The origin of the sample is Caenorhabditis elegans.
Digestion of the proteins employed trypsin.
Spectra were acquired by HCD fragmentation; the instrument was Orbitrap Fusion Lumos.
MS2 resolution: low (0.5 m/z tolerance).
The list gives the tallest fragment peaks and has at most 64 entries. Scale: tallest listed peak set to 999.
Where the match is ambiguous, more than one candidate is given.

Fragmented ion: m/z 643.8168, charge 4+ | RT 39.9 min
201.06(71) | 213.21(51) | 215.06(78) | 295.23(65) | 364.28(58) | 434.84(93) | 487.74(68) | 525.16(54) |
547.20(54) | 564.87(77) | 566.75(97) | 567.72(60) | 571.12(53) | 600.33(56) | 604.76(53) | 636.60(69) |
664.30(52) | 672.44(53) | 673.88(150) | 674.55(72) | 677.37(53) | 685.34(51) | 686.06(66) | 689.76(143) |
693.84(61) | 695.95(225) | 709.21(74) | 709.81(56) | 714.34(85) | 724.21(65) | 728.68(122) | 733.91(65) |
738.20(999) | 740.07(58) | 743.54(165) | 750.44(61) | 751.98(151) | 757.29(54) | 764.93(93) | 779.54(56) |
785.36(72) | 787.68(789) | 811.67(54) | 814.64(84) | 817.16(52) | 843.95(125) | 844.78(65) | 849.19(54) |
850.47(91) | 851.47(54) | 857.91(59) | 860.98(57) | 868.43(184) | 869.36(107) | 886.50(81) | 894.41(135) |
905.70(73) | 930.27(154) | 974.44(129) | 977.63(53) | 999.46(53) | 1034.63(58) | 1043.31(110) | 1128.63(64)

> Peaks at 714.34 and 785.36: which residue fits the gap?
The gap equals 71.02 and corresponds to alanine (A), which has a residue mass of 71.04.

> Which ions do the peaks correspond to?
364.28 is y3+; 850.47 is y7+; 1128.63 is y9+; 673.88 is y11++; 738.20 is y13++; 787.68 is y14++; 843.95 is y15++; 894.41 is y16++; 930.27 is y17++; 1043.31 is y19++; 695.95 is y19+++; 215.06 is b2+; 714.34 is b7+; 785.36 is b8+; 886.50 is b9+; 999.46 is b10+; 868.43 is b9-H2O+; 974.44 is b19-H2O++; 851.47 is y7+ isotope; 869.36 is b9-H2O+ isotope

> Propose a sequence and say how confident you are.
1. LTGTDPEATIVGAFAMFDKKDC[+57.0215]GK (confidence 0.99)

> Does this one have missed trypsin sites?
2: after K19 and K20.